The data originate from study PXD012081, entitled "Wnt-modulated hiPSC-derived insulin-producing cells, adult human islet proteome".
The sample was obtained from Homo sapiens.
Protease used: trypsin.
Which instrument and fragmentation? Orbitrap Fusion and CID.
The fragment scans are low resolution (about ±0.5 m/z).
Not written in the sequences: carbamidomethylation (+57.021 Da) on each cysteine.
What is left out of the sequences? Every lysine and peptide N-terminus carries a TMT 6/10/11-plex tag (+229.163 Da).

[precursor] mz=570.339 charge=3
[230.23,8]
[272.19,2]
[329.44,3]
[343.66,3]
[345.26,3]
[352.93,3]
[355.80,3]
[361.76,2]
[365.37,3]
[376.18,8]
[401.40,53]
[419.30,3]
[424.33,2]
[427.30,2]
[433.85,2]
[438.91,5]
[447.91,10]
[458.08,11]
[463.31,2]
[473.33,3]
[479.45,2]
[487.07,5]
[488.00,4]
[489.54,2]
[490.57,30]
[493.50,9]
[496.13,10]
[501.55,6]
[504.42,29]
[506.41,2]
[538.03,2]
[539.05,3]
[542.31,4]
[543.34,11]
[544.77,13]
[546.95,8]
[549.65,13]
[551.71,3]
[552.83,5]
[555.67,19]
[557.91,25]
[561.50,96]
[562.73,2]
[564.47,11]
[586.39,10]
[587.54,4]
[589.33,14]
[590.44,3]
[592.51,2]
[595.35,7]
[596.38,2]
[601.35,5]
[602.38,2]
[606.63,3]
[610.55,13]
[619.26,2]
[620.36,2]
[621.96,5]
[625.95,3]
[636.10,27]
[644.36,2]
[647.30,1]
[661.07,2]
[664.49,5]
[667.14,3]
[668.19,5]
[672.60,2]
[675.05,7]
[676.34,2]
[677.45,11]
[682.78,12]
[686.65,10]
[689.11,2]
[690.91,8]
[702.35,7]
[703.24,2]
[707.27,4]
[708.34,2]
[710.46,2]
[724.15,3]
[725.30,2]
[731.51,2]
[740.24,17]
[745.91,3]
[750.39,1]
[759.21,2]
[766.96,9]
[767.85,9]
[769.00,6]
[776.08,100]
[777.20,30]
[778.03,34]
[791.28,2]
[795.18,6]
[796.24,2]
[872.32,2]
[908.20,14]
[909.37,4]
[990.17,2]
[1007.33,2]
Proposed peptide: VKDLAEGVTYR [99%]
Chemical formula: C71[13C]8H131N17[15N]2O22; Backbone bonds with an ion: 8 of 10; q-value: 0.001; Precursor neutral mass: 1707.995 Da; Order not shown by the fragments: K2-D3, T9-Y10
Fragment ions: b3(2+) 401.40, b4(2+) 458.08, b5(2+) 493.50, b6(2+) 557.91, precursor-H2O(3+) 564.47, b7(2+) 586.39, y5 595.35, y5 M+1 596.38, b8(2+) 636.10, b9-H2O(2+) 677.45, b9(2+) or b2 686.65, y10(2+) 690.91, b10(2+) 767.85